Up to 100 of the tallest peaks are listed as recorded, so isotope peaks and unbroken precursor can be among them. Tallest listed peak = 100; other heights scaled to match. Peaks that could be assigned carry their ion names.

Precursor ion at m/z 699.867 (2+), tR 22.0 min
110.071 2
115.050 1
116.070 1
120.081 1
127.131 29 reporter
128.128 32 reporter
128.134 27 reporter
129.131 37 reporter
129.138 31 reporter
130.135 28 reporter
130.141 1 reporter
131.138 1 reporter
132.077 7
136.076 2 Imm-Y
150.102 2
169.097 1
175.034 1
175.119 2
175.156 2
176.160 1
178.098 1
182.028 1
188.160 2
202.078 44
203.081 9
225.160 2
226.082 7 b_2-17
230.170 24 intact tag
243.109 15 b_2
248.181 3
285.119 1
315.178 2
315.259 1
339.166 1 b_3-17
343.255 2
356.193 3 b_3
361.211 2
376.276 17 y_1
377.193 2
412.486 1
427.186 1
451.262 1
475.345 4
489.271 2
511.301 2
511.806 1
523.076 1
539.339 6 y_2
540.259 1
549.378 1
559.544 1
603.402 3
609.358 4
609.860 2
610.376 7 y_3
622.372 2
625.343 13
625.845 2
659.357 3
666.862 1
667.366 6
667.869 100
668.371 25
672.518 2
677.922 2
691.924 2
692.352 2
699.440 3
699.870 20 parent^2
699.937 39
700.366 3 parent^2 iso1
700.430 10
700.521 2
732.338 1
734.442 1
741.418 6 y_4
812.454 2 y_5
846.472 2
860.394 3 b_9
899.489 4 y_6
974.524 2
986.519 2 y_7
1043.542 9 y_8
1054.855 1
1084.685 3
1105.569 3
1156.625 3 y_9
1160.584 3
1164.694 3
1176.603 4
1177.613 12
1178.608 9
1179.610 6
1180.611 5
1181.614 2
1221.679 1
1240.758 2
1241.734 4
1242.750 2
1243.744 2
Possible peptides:
  NQIGSSAMAYK(tmt) - 99%
Molecular formula: C57[13C]4H100N15[15N]O19S; Intensity explained: 44%; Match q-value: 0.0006; Neutral mass: 1397.719 Da

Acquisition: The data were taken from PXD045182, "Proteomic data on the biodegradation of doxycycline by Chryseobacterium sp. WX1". The sample is from Chryseobacterium sp. P567. Conditions of this sample: strain: WX1; material: cells; time: 24 h; medium: doxycycline degradation medium. The sample was digested using trypsin. Instrument used: Orbitrap Exploris 480. Fragmentation used: HCD.